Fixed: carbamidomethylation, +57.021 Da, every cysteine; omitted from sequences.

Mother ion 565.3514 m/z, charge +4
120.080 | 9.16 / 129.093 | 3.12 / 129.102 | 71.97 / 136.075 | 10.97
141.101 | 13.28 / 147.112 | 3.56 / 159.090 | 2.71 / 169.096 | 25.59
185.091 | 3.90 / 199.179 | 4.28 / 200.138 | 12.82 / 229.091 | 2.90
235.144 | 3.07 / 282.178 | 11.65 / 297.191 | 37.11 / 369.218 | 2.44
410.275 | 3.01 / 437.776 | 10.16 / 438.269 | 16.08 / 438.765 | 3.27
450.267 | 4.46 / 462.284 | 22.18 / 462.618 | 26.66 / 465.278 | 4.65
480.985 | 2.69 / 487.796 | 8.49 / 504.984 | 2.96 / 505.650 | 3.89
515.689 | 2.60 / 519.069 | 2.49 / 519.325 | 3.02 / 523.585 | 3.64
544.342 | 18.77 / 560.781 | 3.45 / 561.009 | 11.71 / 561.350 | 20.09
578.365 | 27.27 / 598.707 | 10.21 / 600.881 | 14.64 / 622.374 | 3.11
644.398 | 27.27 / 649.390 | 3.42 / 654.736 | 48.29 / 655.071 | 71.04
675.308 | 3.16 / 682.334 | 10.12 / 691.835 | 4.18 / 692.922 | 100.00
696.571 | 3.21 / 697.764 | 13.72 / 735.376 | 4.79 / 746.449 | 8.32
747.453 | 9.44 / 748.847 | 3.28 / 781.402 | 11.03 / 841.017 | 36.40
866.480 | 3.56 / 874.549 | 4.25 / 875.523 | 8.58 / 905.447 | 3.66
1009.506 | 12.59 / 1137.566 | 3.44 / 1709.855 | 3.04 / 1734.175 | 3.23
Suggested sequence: PAKPALPAKPSLLVPVGPRPPR - 99%
Molecular formula: C106H180N30O24; Monoisotopic mass: 2257.3787 Da; Mass error: -1.0 ppm; Matched intensity: 70%; Organism: Homo sapiens; Neutral mass: 2257.376 Da
Labelled peaks: [(141.101, "a2"), (169.096, "b2"), (185.091, "int. PS"), (200.138, "int. AK"), (282.178, "int. PAL"), (297.191, "b3"), (369.218, "y3"), (410.275, "int. KPAL"), (437.776, "b9²⁺"), (438.269, "y8²⁺"), (450.267, "int. PALPA"), (462.284, "y13³⁺"), (462.618, "y13³⁺ iso1"), (465.278, "b5"), (487.796, "y9²⁺"), (504.984, "y14³⁺"), (544.342, "y10²⁺"), (561.009, "y16³⁺"), (578.365, "b6"), (598.707, "y17³⁺"), (600.881, "y11²⁺"), (622.374, "y5"), (644.398, "y12²⁺"), (654.736, "y19³⁺"), (655.071, "y19³⁺ iso1"), (692.922, "y13²⁺"), (746.449, "b8"), (841.017, "y16²⁺"), (874.549, "b9"), (875.523, "y8")]

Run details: In terms of species, the sample is from Homo sapiens. Which fragmentation method? HCD.